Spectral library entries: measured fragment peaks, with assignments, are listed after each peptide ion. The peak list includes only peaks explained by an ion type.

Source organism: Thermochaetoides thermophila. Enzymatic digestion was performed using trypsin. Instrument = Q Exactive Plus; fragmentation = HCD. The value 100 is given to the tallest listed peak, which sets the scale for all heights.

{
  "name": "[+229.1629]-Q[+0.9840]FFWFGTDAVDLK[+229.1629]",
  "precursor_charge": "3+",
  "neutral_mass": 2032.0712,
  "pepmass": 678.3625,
  "data": [[1330.633, 7, "b9+"], [1259.591, 12, "b8+"], [1047.584, 7, "y8+"], [1043.514, 14, "b6+"], [986.495, 30, "b5+"], [958.500, 5, "a5+"], [889.515, 10, "y6+"], [839.427, 92, "b4+"], [811.434, 15, "a4+"], [774.491, 13, "y5+"], [703.454, 39, "y4+"], [653.348, 64, "b3+"], [625.353, 6, "a3+"], [604.385, 100, "y3+"], [506.280, 18, "b2+"], [489.359, 54, "y2+"], [421.170, 11, "int(FGTD)"], [376.274, 54, "y1+"], [359.212, 7, "b1+"], [288.118, 4, "int(TDA)"], [230.170, 13, "intact tag"], [217.081, 5, "int(TD)"], [205.096, 7, "int(FG)"], [159.091, 17, "imm W"], [159.076, 4, "int(GT)"], [120.080, 47, "imm F"]]
}
Certainty: 99%

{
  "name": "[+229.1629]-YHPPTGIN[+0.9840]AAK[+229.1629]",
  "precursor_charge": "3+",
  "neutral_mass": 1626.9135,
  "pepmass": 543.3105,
  "data": [[1001.582, 4, "y8+"], [904.530, 8, "y7+"], [882.468, 5, "b6+"], [803.482, 12, "y6+"], [746.460, 5, "y5+"], [633.376, 63, "y4+"], [581.292, 12, "int(PPTGIN[+0.9840])"], [555.791, 12, "b8++"], [549.820, 42, "y9++"], [540.816, 5, "y9-H2O++"], [530.292, 100, "b2+"], [518.349, 45, "y3+"], [502.297, 20, "a2+"], [501.294, 7, "y8++"], [498.279, 7, "b7++"], [466.264, 5, "int(PPTGI)"], [447.312, 22, "y2+"], [441.736, 18, "b6++"], [432.731, 6, "b6-H2O++"], [413.226, 6, "b5++"], [393.233, 24, "b1+"], [376.275, 16, "y1+"], [365.238, 5, "a1+"], [353.181, 7, "int(PPTG)"], [314.176, 6, "b3++"], [230.170, 19, "intact tag"], [110.071, 6, "imm H"]]
}
Certainty: 99%

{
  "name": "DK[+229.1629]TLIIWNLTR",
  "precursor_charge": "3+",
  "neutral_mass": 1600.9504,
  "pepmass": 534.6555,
  "data": [[915.539, 75, "y7+"], [913.589, 9, "b6+"], [802.455, 94, "y6+"], [800.506, 38, "b5+"], [772.512, 8, "a5+"], [689.371, 97, "y5+"], [687.422, 79, "b4+"], [672.344, 6, "y5-NH3+"], [659.427, 25, "a4+"], [574.338, 100, "b3+"], [556.328, 33, "b3-H2O+"], [546.344, 7, "a3+"], [503.292, 33, "y4+"], [486.265, 7, "y4-NH3+"], [473.291, 37, "b2+"], [389.250, 9, "y3+"], [278.667, 9, "b3-H2O++"], [276.166, 8, "y2+"], [230.170, 13, "intact tag"], [215.139, 6, "int(TL)"], [187.144, 6, "int(TL-CO)"], [175.118, 11, "y1+"], [159.091, 24, "imm W"]]
}
Certainty: 99%